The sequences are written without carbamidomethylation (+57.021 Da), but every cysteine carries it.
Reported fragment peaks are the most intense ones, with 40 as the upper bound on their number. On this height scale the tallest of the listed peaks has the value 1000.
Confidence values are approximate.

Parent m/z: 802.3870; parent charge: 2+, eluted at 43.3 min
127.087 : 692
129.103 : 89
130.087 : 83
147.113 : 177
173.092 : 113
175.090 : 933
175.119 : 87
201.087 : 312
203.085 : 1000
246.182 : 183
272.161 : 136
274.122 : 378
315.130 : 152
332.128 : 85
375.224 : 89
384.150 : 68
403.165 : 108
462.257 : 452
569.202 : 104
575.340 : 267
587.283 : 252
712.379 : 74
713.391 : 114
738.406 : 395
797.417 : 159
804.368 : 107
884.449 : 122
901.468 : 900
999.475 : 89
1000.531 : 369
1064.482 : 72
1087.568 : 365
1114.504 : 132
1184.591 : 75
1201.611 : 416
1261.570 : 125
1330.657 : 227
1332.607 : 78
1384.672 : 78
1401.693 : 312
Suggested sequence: AMAENSVYYLSEVK
Posterior probability: 99%
PTMs: none; Chemical formula: C71H110N16O24S; Error: -0.3 ppm; Matched intensity: 77%; Source protein: 2',3'-cyclic-nucleotide 2'-phosphodiesterase/3'-nucleotidase (GPY51_09565, A0A6L9JI84)
Peak annotations:
203.09  b2
175.09  a2
901.47  y7
462.26  y4
1201.61  y10
738.41  y6
274.12  b3
1000.53  y8
1087.57  y9
1401.69  y12
201.09  int. AE
575.34  y5
1330.66  y11
246.18  y2
147.11  y1
315.13  int. AEN
884.45  y7-17
173.09  int. AE-28
403.17  b4
375.22  y3
129.10  y1-18
332.13  int. MAE
130.09  y1-17
1384.67  y12-17
1184.59  y10-17

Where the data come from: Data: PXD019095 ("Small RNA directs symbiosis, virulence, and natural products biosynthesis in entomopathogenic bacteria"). The sample was prepared from Photorhabdus laumondii. Proteolytic enzyme: trypsin. MS instrument: Q Exactive.